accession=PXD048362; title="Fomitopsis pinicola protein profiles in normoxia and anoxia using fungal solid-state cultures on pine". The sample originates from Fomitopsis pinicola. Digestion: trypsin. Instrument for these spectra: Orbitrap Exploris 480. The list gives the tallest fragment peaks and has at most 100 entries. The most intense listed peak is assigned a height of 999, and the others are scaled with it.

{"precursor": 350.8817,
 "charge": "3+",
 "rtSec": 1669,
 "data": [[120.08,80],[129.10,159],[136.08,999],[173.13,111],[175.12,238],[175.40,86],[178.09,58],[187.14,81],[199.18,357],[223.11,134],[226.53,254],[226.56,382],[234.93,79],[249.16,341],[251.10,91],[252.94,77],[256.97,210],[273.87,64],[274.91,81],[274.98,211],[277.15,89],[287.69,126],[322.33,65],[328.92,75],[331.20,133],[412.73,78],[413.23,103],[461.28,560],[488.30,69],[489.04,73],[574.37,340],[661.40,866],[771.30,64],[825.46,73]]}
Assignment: LLYSIGTKR
Chance of being right: 99%
Mods: none
Calculated monoisotopic mass: 1049.6233 Da
Mass error: -0.1 ppm
Bond coverage: 5 of 8
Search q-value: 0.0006
Neutral mass: 1049.623 Da
Stretches of unproven order: G6-K8
Annotation: imm(Y) 136.08 | y1 175.12 | a2 199.18 | int(YS-CO) 223.11 | int(LY-CO) 249.16 | int(YS) 251.10 | int(LY) 277.15 | y5++ 287.69 | y6++ 331.20 | y7++ 412.73 | y4 461.28 | y5 574.37 | y6 661.40